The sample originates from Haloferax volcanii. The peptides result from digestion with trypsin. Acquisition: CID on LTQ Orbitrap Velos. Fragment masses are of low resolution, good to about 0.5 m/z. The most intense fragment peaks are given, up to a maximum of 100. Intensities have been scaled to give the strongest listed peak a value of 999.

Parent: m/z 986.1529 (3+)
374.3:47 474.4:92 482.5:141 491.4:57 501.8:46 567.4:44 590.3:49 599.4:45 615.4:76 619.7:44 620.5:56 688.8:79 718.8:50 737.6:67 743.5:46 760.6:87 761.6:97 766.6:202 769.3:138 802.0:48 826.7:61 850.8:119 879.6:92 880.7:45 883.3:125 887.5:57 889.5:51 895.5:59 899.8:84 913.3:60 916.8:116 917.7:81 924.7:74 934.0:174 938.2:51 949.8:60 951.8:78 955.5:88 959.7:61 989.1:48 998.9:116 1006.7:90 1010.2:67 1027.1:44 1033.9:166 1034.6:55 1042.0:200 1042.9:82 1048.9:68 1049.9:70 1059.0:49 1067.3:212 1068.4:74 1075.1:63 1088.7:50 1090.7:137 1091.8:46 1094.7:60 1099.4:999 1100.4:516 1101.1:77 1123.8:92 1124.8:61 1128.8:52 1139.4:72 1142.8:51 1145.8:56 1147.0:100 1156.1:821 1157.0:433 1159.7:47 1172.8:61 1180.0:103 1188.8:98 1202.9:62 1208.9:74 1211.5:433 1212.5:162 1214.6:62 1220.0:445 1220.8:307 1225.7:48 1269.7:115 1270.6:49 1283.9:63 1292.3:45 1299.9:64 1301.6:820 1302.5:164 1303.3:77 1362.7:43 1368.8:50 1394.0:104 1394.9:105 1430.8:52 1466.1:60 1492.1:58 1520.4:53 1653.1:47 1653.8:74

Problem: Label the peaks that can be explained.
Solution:
482.5 → y4
766.6 → y6
879.6 → y7
1208.9 → y10
1394.9 → y12
1466.1 → y13
769.3 → y14²⁺
826.7 → y15²⁺
883.3 → y16²⁺
934.0 → y17²⁺
1042.0 → y19²⁺
1099.4 → y20²⁺
1156.1 → y21²⁺
1220.0 → y22²⁺
1394.0 → y25²⁺
760.6 → b7
743.5 → b7-NH3
880.7 → y7 isotope

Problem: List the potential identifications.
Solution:
#1 VAGQYQIDSETLDAAADDLTIM(+15.99)HPLPR [confident]

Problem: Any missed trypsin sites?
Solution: Zero.